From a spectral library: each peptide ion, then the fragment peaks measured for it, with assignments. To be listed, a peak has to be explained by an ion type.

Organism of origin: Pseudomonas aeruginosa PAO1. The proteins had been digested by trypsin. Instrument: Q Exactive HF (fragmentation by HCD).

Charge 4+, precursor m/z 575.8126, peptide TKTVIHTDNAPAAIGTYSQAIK
110.071	8	imm. H
129.102	44	y1-H2O
130.086	11	y1-NH3
131.081	6	internal GT-CO
136.075	30	imm. Y
141.102	7	internal AP-CO
147.113	24	y1
157.133	9	internal AI-CO
159.076	8	internal GT
169.097	13	internal AP
185.128	5	internal AI
201.123	4	internal TV
230.149	12	b2
240.134	17	internal APA
260.196	14	y2
331.233	5	y3
355.197	6	y6(2+)
396.715	5	y7-H2O(2+)
425.226	20	y8-H2O(2+)
459.292	6	y4
481.768	11	y9-H2O(2+)
505.766	6	b9(2+)
532.278	6	b10-H2O(2+)
541.285	61	b10(2+)
546.324	33	y5
571.309	4	prec-H2O(4+)
589.811	19	b11(2+)
616.324	11	b12-H2O(2+)
616.820	11	b12-NH3(2+)
625.329	94	b12(2+)
651.843	14	b13-H2O(2+)
652.343	16	b13-H2O(2+) iso1
660.848	100	b13(2+)
709.387	37	y6
717.391	6	b14(2+)
745.901	5	b15(2+)
810.435	24	y7
849.445	51	y8-H2O
867.456	92	y8
962.529	13	y9-H2O
980.539	7	y9
1033.565	6	y10-H2O
1081.562	22	b10
Confidence: very high

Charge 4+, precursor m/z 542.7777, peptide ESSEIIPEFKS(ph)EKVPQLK
120.081	5	imm. F
129.102	18	y1-H2O
130.086	4	y1-NH3
147.113	8	y1
189.087	24	a2
199.071	30	b2-H2O
199.107	5	internal PE-CO
199.180	25	internal II-CO
215.139	9	internal EI-CO
217.081	39	b2
226.118	4	internal PQ
227.102	12	internal PE
227.175	9	internal II
243.133	9	internal EI
260.196	6	y2
276.170	7	internal FK
286.103	9	b3-H2O
304.113	5	b3
330.165	17	internal SEI
374.170	6	internal PEF
415.145	23	b4-H2O
417.197	4	internal SSEI
433.156	15	b4
455.772	6	y8-H3PO4(2+)
485.307	44	y4
502.265	12	internal PEFK
503.928	54	y12(3+)
518.245	8	a5
528.229	12	b5-H2O
546.240	17	b5
593.353	13	y10-H3PO4(2+)
642.342	12	y10(2+)
657.873	9	y11-H3PO4(2+)
706.400	100	y12-H3PO4(2+)
755.388	90	y12(2+)
762.942	7	y13-H3PO4(2+)
811.930	7	y13(2+)
841.513	5	y7
910.537	12	y8-H3PO4
Confidence: very high

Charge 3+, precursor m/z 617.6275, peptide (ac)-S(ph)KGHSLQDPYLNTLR
110.071	7	imm. H
136.076	19	imm. Y
173.128	8	internal SL-CO
175.119	14	y1
201.123	5	internal SL
240.133	6	b2-H3PO4
244.092	9	internal QD
261.123	12	b5-H3PO4(2+)
310.115	3	b5(2+)
381.698	3	b7-H3PO4(2+)
389.250	8	y3
421.683	4	b7-H2O(2+)
430.684	14	b7(2+)
438.750	61	y7(2+)
439.211	17	b8-H3PO4(2+)
479.192	10	b8-H2O(2+)
479.688	9	b8-NH3(2+)
487.739	3	b9-H3PO4(2+)
488.199	48	b8(2+)
496.266	5	y8(2+)
503.293	47	y4
532.191	9	b4
536.724	9	b9(2+)
601.212	4	b5-H2O
714.298	7	b6-H2O
732.306	10	b6
757.391	3	y13(2+)
779.440	34	y6
860.371	8	b7
876.492	100	y7
877.414	4	b8-H3PO4
957.380	10	b8-H2O
975.391	30	b8
991.520	25	y8
1102.551	3	y9-NH3
1119.578	7	y9
1235.512	4	b10
Confidence: very high